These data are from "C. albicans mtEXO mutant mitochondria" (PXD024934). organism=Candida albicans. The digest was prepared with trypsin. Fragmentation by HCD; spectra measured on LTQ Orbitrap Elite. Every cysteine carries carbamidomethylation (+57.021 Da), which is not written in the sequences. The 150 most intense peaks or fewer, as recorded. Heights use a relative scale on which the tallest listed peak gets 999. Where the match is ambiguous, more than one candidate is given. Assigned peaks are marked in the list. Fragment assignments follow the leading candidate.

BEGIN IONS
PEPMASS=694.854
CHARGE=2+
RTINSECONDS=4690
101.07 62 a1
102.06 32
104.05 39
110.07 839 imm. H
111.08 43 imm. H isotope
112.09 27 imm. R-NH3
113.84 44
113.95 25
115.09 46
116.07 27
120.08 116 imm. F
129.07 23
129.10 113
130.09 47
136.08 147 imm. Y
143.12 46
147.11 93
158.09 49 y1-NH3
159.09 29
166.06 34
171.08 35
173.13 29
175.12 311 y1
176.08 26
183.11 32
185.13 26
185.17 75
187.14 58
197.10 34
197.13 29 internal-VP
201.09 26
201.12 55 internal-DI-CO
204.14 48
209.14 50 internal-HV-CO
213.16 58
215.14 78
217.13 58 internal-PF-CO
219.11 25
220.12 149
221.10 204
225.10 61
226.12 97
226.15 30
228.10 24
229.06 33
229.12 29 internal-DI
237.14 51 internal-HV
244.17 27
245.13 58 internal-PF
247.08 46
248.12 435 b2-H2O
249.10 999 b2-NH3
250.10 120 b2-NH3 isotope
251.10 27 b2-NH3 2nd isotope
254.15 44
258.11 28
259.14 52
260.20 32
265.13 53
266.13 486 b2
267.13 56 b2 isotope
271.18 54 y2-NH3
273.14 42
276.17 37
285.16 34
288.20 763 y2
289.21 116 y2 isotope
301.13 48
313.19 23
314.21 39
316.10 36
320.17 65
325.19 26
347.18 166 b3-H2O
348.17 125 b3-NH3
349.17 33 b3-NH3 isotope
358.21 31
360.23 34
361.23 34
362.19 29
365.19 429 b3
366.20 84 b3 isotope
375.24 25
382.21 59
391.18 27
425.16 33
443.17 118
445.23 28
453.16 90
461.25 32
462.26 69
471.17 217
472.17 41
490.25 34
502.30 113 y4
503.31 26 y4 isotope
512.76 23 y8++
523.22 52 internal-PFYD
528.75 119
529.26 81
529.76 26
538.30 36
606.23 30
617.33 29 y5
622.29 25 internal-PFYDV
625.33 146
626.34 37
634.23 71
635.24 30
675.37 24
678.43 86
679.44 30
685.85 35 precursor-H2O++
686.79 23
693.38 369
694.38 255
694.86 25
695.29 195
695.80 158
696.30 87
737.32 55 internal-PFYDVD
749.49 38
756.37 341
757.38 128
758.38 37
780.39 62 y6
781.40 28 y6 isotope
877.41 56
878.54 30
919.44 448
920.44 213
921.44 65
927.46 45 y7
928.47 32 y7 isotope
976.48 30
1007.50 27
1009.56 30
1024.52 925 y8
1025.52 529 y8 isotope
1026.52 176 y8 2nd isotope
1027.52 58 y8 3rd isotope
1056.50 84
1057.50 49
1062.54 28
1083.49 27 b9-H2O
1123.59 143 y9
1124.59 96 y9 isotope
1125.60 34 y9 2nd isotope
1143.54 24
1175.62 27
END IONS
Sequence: QHVPFYDVDIR
P(correct): 99%
PTMs: none
Calculated monoisotopic mass: 1387.6884 Da
Bond coverage: 8 of 10
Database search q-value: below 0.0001
From protein: Bifunctional protein GAL10 (GAL10, A0A1D8PCN0)
Species: Candida albicans
Order not fixed by the main ion series: Q1-H2, V8-D9